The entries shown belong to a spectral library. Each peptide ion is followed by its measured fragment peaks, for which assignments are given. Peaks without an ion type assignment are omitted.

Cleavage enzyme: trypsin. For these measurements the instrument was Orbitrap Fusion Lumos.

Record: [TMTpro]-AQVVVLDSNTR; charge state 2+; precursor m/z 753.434
305.214/15% (cleaved tag)
348.259/10% (a1)
376.251/17% (b1)
459.235/24% (y4-H2O)
477.240/100% (y4)
504.310/24% (b2)
603.380/15% (b3)
702.446/31% (b4)
801.514/15% (b5)
903.488/24% (y8)
1002.562/14% (y9)
1029.629/20% (b7)
1130.623/16% (y10)
How sure: near certain

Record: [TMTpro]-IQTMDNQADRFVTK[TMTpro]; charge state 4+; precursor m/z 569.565
305.214/46% (cleaved tag)
390.303/13% (a1)
418.298/59% (b1)
451.319/100% (y1)
546.356/50% (b2)
552.366/29% (y2)
629.393/13% (b3-H2O)
634.867/11% (y8 2+)
647.405/35% (b3)
740.889/13% (y10-NH3 2+)
749.402/28% (y10 2+)
893.465/9% (b5)
How sure: near certain

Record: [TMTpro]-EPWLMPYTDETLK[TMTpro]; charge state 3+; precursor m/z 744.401
261.122/25% (int(PY))
434.257/86% (b1)
451.320/69% (y1)
477.196/33% (int(PYTD))
564.404/52% (y2)
665.458/32% (y3)
717.389/66% (b3)
802.476/27% (a4)
830.471/100% (b4)
909.523/22% (y5)
933.517/24% (a5)
961.515/68% (b5)
1270.675/20% (y8)
How sure: near certain

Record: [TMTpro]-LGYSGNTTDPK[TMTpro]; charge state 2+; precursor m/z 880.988
305.214/7% (cleaved tag)
390.303/6% (a1)
418.299/18% (b1)
451.320/6% (y1)
475.320/7% (b2)
548.373/100% (y2)
610.388/4% (a3)
638.383/12% (b3)
663.398/5% (y3)
725.416/5% (b4)
764.445/3% (y4)
782.436/3% (b5)
865.494/3% (y5)
871.980/3% (parent-H2O 2+)
872.474/4% (parent-NH3 2+)
896.479/6% (b6)
997.530/5% (b7)
1036.556/4% (y7)
1098.575/4% (b8)
1123.595/3% (y8)
1195.589/4% (b9-H2O)
1196.579/4% (b9-NH3)
1213.601/52% (b9)
1343.678/6% (y10)
How sure: near certain